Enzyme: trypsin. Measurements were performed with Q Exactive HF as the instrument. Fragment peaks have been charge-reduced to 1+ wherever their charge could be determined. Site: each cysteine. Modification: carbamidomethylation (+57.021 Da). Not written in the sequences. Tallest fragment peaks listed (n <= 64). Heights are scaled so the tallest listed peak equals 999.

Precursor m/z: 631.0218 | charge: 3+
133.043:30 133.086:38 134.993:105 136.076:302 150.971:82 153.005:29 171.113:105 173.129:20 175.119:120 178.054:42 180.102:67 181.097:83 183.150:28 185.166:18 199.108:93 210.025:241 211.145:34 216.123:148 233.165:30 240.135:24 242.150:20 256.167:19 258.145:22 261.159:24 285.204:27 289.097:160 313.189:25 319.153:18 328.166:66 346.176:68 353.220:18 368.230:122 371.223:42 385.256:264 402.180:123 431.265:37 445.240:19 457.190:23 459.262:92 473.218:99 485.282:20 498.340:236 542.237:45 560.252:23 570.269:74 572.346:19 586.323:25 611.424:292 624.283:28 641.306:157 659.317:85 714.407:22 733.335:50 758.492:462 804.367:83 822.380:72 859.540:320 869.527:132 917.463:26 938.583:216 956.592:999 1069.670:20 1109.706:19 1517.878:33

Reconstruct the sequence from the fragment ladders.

The 3+ precursor ion, m/z 631.0218, has neutral mass 1890.044 Da.

y series, reading in from the C-terminus, initial value water plus a proton (19.018):
y1 175.119: +156.101 = R
y3 385.256: +210.137 = possibly L/I + P (order not shown)
y4 498.340: +113.084 = L/I
y5 611.424: +113.084 = L/I
y6 758.492: +147.068 = F
y7 859.540: +101.048 = T
y8 956.592: +97.052 = P
y9 1069.670: +113.078 = L/I
Delta (MH+ - last y): 821.38 = residues not identified by this step

Starting from a proton (1.007), the b series reads from the N-terminus:
b2 289.097: +288.090 = possibly C(+57.02) + Q (order not shown)
b3 402.180: +113.083 = L/I
b4 473.218: +71.038 = A
b5 560.252: +87.034 = S
b6 659.317: +99.065 = V
b7 822.380: +163.063 = Y

Together the steps give (288.090 Da)LASVYLPTFLL(210.137 Da)R, with each open stretch written as its mass. L is written for L/I.

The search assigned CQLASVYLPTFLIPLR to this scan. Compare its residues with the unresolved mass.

288.090 Da is C[+57.0215]Q, whose residues add up to 288.089.
210.137 Da is PL, whose residues add up to 210.137.
Total: 1890.044 Da calculated, 1890.044 Da from the precursor.

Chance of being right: 0.99
Peaks accounted for: 133.043 [a1], 136.076 [imm(Y)], 171.113 [int. PT-CO], 175.119 [y1], 181.097 [int. PT-H2O], 183.150 [int. LP-CO], 199.108 [int. PT], 211.145 [int. LP], 233.165 [int. FL-CO], 240.135 [int. ASV-H2O], 242.150 [int. QL], 258.145 [int. ASV], 261.159 [int. FL], 289.097 [b2], 313.189 [int. QLA], 328.166 [int. PTF-H2O], 346.176 [int. PTF], 368.230 [y3-NH3], 385.256 [y3], 402.180 [b3], 459.262 [int. LPTF], 473.218 [b4], 498.340 [y4], 542.237 [b5-H2O], 560.252 [b5], 572.346 [int. PTFLI], 611.424 [y5], 641.306 [b6-H2O], 659.317 [b6], 758.492 [y6], 804.367 [b7-H2O], 822.380 [b7], 859.540 [y7], 917.463 [b8-H2O], 938.583 [y8-H2O], 956.592 [y8], 1069.670 [y9]